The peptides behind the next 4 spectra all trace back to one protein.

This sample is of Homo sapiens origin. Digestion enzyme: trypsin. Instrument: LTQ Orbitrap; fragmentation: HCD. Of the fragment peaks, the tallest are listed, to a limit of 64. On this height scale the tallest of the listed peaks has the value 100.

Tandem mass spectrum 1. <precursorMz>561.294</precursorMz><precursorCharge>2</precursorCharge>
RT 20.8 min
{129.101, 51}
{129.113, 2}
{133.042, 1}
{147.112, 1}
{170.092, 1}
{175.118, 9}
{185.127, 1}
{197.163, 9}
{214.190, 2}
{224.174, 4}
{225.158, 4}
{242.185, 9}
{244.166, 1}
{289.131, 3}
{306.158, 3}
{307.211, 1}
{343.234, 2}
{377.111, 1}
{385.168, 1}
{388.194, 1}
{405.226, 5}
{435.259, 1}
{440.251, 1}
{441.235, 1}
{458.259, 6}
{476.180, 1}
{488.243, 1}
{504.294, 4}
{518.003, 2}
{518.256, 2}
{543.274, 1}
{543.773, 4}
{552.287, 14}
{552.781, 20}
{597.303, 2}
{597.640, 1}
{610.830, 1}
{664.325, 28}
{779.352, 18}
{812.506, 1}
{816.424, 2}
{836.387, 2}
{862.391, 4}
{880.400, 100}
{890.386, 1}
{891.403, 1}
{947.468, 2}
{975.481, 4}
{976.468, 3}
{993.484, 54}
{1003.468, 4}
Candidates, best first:
1. KLTDC[+57.0215]VVMR - high, 99%
Ions assigned:
{129.101, 51} <?>
{129.113, 2} <Imm-R>
{133.042, 1} <Imm-C(cam)>
{147.112, 1} <?>
{170.092, 1} <?>
{175.118, 9} <y(1)>
{185.127, 1} <?>
{197.163, 9} <?>
{214.190, 2} <a(2)>
{224.174, 4} <b(2)-H2O>
{225.158, 4} <b(2)-NH3>
{242.185, 9} <b(2)>
{244.166, 1} <?>
{289.131, 3} <y(2)-NH3>
{306.158, 3} <y(2)>
{307.211, 1} <?>
{343.234, 2} <b(3)>
{377.111, 1} <internal TDC[+57.0215]>
{385.168, 1} <?>
{388.194, 1} <y(3)-NH3>
{405.226, 5} <y(3)>
{435.259, 1} <?>
{440.251, 1} <b(4)-H2O>
{441.235, 1} <b(4)-NH3>
{458.259, 6} <b(4)>
{476.180, 1} <internal TDC[+57.0215]V>
{488.243, 1} <y(8)-H2O++>
{504.294, 4} <y(4)>
{518.003, 2} <?>
{518.256, 2} <?>
{543.274, 1} <?>
{543.773, 4} <?>
{552.287, 14} <p-H2O++>
{552.781, 20} <p-NH3++>
{597.303, 2} <?>
{597.640, 1} <?>
{610.830, 1} <?>
{664.325, 28} <y(5)>
{779.352, 18} <y(6)>
{812.506, 1} <?>
{816.424, 2} <b(7)>
{836.387, 2} <?>
{862.391, 4} <y(7)-H2O>
{880.400, 100} <y(7)>
{890.386, 1} <?>
{891.403, 1} <?>
{947.468, 2} <b(8)>
{975.481, 4} <y(8)-H2O>
{976.468, 3} <y(8)-NH3>
{993.484, 54} <y(8)>
{1003.468, 4} <?>

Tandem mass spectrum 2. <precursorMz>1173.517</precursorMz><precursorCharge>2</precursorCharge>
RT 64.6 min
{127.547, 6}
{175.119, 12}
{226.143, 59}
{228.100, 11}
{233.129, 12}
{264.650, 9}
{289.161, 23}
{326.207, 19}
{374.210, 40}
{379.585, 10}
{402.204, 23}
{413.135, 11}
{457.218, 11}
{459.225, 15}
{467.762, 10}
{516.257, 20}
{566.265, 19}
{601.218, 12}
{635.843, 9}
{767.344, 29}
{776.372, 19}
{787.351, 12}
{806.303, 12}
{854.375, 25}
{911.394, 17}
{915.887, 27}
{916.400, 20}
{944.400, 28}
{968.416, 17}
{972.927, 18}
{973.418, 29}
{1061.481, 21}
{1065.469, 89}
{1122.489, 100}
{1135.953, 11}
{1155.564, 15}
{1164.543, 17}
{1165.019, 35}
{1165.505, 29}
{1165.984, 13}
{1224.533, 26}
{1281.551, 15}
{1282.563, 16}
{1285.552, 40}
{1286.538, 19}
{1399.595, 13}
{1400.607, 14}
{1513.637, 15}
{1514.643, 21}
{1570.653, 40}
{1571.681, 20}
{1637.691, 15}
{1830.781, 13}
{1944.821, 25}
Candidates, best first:
1. RNMGGPYGGGNYGPGGSGGSGGYGGR - fairly high, 90%
Ions assigned:
{127.547, 6} <?>
{175.119, 12} <y(1)>
{226.143, 59} <?>
{228.100, 11} <?>
{233.129, 12} <?>
{264.650, 9} <?>
{289.161, 23} <y(3)>
{326.207, 19} <?>
{374.210, 40} <?>
{379.585, 10} <?>
{402.204, 23} <?>
{413.135, 11} <?>
{457.218, 11} <?>
{459.225, 15} <?>
{467.762, 10} <?>
{516.257, 20} <?>
{566.265, 19} <y(6)>
{601.218, 12} <?>
{635.843, 9} <?>
{767.344, 29} <y(9)>
{776.372, 19} <?>
{787.351, 12} <?>
{806.303, 12} <?>
{854.375, 25} <y(10)>
{911.394, 17} <y(11)>
{915.887, 27} <y(21)++>
{916.400, 20} <?>
{944.400, 28} <y(22)++>
{968.416, 17} <y(12)>
{972.927, 18} <y(23)++>
{973.418, 29} <?>
{1061.481, 21} <?>
{1065.469, 89} <y(13)>
{1122.489, 100} <y(14)>
{1135.953, 11} <?>
{1155.564, 15} <?>
{1164.543, 17} <?>
{1165.019, 35} <?>
{1165.505, 29} <?>
{1165.984, 13} <?>
{1224.533, 26} <b(12)>
{1281.551, 15} <b(13)>
{1282.563, 16} <b(13) isotope>
{1285.552, 40} <y(15)>
{1286.538, 19} <?>
{1399.595, 13} <y(16)>
{1400.607, 14} <y(16) isotope>
{1513.637, 15} <y(18)>
{1514.643, 21} <y(18) isotope>
{1570.653, 40} <y(19)>
{1571.681, 20} <?>
{1637.691, 15} <?>
{1830.781, 13} <y(21)>
{1944.821, 25} <y(23)>

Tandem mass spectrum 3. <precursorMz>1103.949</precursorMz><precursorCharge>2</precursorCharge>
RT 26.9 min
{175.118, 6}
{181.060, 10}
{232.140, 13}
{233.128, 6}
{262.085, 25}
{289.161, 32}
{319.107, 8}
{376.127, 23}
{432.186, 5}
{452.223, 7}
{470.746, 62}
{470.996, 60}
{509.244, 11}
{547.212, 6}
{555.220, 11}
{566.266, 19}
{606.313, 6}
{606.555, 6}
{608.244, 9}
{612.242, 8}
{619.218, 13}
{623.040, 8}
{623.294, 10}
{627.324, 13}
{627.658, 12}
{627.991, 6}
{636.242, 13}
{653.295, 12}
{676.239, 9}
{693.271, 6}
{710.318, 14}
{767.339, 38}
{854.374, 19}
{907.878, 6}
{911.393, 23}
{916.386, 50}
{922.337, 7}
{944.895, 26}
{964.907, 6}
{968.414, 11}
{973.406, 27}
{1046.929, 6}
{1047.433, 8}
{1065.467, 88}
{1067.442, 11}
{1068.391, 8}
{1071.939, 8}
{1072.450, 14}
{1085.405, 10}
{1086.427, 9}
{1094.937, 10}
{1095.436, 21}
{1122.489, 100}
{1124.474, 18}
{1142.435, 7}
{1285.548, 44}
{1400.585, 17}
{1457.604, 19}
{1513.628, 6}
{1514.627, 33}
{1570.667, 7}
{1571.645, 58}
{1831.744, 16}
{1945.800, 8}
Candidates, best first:
1. NM[+15.9949]GGPYGGGN[+0.9840]YGPGGSGGSGGYGGR - high, 99%
Ions assigned:
{175.118, 6} <y(1)>
{181.060, 10} <?>
{232.140, 13} <y(2)>
{233.128, 6} <?>
{262.085, 25} <b(2)>
{289.161, 32} <y(3)>
{319.107, 8} <b(3)>
{376.127, 23} <b(4)>
{432.186, 5} <internal PYGGG>
{452.223, 7} <y(4)>
{470.746, 62} <?>
{470.996, 60} <?>
{509.244, 11} <y(5)>
{547.212, 6} <internal PYGGGN[+0.9840]>
{555.220, 11} <?>
{566.266, 19} <y(6)>
{606.313, 6} <?>
{606.555, 6} <?>
{608.244, 9} <a(6)>
{612.242, 8} <?>
{619.218, 13} <b(6)-NH3>
{623.040, 8} <?>
{623.294, 10} <?>
{627.324, 13} <?>
{627.658, 12} <?>
{627.991, 6} <?>
{636.242, 13} <b(6)>
{653.295, 12} <y(7)>
{676.239, 9} <b(7)-NH3>
{693.271, 6} <b(7)>
{710.318, 14} <y(8)>
{767.339, 38} <y(9)>
{854.374, 19} <y(10)>
{907.878, 6} <y(21)-NH3++>
{911.393, 23} <y(11)>
{916.386, 50} <y(21)++>
{922.337, 7} <b(10)>
{944.895, 26} <y(22)++>
{964.907, 6} <?>
{968.414, 11} <y(12)>
{973.406, 27} <y(23)++>
{1046.929, 6} <y(24)++>
{1047.433, 8} <y(24)++ isotope>
{1065.467, 88} <y(13)>
{1067.442, 11} <?>
{1068.391, 8} <?>
{1071.939, 8} <p-CH4SO++>
{1072.450, 14} <p-CH4SO++ isotope>
{1085.405, 10} <b(11)>
{1086.427, 9} <?>
{1094.937, 10} <p-H2O++>
{1095.436, 21} <p-NH3++>
{1122.489, 100} <y(14)>
{1124.474, 18} <?>
{1142.435, 7} <?>
{1285.548, 44} <y(15)>
{1400.585, 17} <y(16)>
{1457.604, 19} <y(17)>
{1513.628, 6} <?>
{1514.627, 33} <y(18)>
{1570.667, 7} <?>
{1571.645, 58} <y(19)>
{1831.744, 16} <y(21)>
{1945.800, 8} <y(23)>

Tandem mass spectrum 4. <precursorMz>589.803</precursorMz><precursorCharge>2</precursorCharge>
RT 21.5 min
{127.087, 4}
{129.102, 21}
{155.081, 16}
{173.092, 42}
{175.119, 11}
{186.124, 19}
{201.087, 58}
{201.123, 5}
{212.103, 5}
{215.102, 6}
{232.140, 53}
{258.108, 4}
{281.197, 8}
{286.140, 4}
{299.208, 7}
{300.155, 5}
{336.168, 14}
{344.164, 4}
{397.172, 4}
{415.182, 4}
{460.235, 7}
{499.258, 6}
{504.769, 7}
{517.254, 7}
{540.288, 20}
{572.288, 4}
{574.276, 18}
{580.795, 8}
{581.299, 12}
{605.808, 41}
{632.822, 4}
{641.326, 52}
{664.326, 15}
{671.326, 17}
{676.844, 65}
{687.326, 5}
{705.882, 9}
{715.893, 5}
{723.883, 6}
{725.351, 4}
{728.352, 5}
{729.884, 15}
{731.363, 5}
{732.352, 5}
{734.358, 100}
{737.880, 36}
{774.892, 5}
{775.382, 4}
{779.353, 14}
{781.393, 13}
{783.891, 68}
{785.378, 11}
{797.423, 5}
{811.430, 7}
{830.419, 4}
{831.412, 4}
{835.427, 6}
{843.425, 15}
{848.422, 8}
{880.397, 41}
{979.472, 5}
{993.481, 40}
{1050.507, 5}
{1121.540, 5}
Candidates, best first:
1. GKLTDC[+57.0215]VVMR - high, 99%
Ions assigned:
{127.087, 4} <?>
{129.102, 21} <?>
{155.081, 16} <?>
{173.092, 42} <?>
{175.119, 11} <y(1)>
{186.124, 19} <b(2)>
{201.087, 58} <?>
{201.123, 5} <?>
{212.103, 5} <?>
{215.102, 6} <?>
{232.140, 53} <?>
{258.108, 4} <?>
{281.197, 8} <b(3)-H2O>
{286.140, 4} <?>
{299.208, 7} <b(3)>
{300.155, 5} <?>
{336.168, 14} <?>
{344.164, 4} <?>
{397.172, 4} <?>
{415.182, 4} <?>
{460.235, 7} <?>
{499.258, 6} <?>
{504.769, 7} <?>
{517.254, 7} <?>
{540.288, 20} <?>
{572.288, 4} <?>
{574.276, 18} <?>
{580.795, 8} <p-H2O++>
{581.299, 12} <p-H2O++ isotope>
{605.808, 41} <?>
{632.822, 4} <?>
{641.326, 52} <?>
{664.326, 15} <y(5)>
{671.326, 17} <?>
{676.844, 65} <?>
{687.326, 5} <?>
{705.882, 9} <?>
{715.893, 5} <?>
{723.883, 6} <?>
{725.351, 4} <?>
{728.352, 5} <?>
{729.884, 15} <?>
{731.363, 5} <?>
{732.352, 5} <?>
{734.358, 100} <?>
{737.880, 36} <?>
{774.892, 5} <?>
{775.382, 4} <?>
{779.353, 14} <y(6)>
{781.393, 13} <?>
{783.891, 68} <?>
{785.378, 11} <?>
{797.423, 5} <?>
{811.430, 7} <?>
{830.419, 4} <?>
{831.412, 4} <?>
{835.427, 6} <?>
{843.425, 15} <?>
{848.422, 8} <?>
{880.397, 41} <y(7)>
{979.472, 5} <?>
{993.481, 40} <y(8)>
{1050.507, 5} <?>
{1121.540, 5} <?>

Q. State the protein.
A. Heterogeneous nuclear ribonucleoproteins A2/B1 (HNRNPA2B1, P22626).

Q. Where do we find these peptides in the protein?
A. GKLTDCVVMR (45-54), KLTDCVVMR (46-54), RNMGGPYGGGNYGPGGSGGSGGYGGR (325-350), NMGGPYGGGNYGPGGSGGSGGYGGR (326-350).

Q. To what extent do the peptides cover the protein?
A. Of the 353 residues in the protein, the peptides cover 36, or 10%.